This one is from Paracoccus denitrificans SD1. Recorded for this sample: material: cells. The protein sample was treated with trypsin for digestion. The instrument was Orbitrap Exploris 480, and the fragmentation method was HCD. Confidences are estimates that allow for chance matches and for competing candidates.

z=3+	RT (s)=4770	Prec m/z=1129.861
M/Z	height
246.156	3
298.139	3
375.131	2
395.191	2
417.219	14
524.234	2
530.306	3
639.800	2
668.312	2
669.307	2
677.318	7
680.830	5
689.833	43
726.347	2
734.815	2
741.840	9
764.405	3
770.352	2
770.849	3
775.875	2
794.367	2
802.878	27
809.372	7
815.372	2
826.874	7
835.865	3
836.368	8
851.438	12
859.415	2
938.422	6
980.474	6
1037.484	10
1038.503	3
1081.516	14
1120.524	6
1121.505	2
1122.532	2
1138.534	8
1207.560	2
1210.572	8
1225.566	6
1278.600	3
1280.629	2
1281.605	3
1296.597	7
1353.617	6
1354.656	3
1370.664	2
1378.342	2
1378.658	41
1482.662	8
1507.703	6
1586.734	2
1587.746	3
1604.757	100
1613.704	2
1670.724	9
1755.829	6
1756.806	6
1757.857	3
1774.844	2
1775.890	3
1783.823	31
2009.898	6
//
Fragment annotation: y_2 (246.156) | y_4 (417.219) | y_5 (530.306) | y_7 (764.405) | y_8 (851.438) | y_9 (980.474) | y_10 (1081.516) | y_11 (1210.572) | y_12 (1281.605) | y_13 (1378.658) | y_13++ (689.833) | y_14 (1507.703) | y_15 (1604.757) | y_15++ (802.878) | y_16++ (859.415) | y_17 (1774.844) | b_8 (809.372) | b_9 (938.422) | b_10 (1037.484) | b_11 (1138.534) | b_12 (1225.566) | b_13 (1296.597) | b_14 (1353.617) | b_14++ (677.318) | b_15 (1482.662) | b_15++ (741.840) | b_16 (1613.704) | b_17 (1670.724) | b_17++ (835.865) | b_18 (1783.823) | b_20 (2009.898) | y_13-H2O++ (680.830) | y_15-H2O (1586.734) | y_15-NH3 (1587.746) | y_15-NH3++ (794.367) | y_17-NH3 (1757.857) | b_11-H2O (1120.524) | b_12-H2O (1207.560) | b_13-H2O (1278.600) | b_13-H2O++ (639.800) | b_14-H2O++ (668.312) | b_17-H2O++ (826.874) | EPA internal (298.139) | GEMG internal (375.131) | PEPA internal (395.191) | PEPAE internal (524.234)
Sequence: AMMAPHGIEVTSAGEMGLPEPAETESSFIGNAR
Match probability: 0.99
Mods: none
Explained intensity: 90%
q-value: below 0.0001
Organism: Paracoccus denitrificans
Neutral mass: 3386.561 Da